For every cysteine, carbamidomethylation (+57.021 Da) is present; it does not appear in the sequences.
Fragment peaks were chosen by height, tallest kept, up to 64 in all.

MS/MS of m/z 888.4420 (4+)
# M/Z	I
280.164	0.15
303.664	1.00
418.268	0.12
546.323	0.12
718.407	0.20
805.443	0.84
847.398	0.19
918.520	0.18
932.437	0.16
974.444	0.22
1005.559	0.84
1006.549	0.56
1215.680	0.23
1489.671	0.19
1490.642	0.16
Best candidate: KAQQSSSSQSNNNQPPKFEM[Oxidation]TPISLSTAQTVAK
Confidence: 90%
Next best: n/a
Modifications: oxidation on M20
Elemental formula: C148H244N44O55S
Theoretical neutral mass: 3549.7369 Da
Matched intensity: 56%
Cleavages seen: 9 of 32
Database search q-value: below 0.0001
Species: Streptococcus mutans
Stretches of unproven order: K1-Q9, S10-Q14, P15-T21, P22-I23, T27-A28, T30-K33
Fragment annotation: 418.268: y4, 546.323: y5, 718.407: y7, 805.443: y8, 918.520: y9, 932.437: b9, 1005.559: y10, 1215.680: y12, 1489.671: b14

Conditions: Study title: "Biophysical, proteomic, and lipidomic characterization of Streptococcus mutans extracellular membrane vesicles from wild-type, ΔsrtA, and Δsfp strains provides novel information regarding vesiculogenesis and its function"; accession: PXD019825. Taxon: Streptococcus mutans serotype C. The sample: material: cytoplasmic membrane; medium: Terleckyj defined medium; genotype: wild type. Proteolysis: trypsin. Recorded on Q Exactive HF.